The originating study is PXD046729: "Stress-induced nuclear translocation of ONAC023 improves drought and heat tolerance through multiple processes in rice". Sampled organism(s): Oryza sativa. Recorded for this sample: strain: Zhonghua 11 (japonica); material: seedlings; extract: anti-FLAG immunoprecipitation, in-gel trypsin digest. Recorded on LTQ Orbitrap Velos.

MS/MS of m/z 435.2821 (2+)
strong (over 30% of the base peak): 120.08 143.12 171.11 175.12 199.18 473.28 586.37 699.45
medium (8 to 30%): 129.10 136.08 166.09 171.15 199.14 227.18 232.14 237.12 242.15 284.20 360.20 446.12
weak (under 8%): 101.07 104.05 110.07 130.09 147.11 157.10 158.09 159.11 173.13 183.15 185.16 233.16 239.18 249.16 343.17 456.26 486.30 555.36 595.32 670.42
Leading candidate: K(+42.01)LLLQGR 0.55 / (+42.01)-KLLLQGR 0.45
Too few site-determining ions to place the modification firmly.
Fragment matches (top candidate): 175.12 -> y1, 232.14 -> y2, 360.20 -> y3, 473.28 -> y4, 586.37 -> y5, 699.45 -> y6, 284.20 -> b2, 158.09 -> y1-NH3, 343.17 -> y3-NH3, 456.26 -> y4-NH3, 143.12 -> a1, 199.18 -> LL-CO internal, 227.18 -> LL internal, 242.15 -> LQ internal, 101.07 -> imm. Q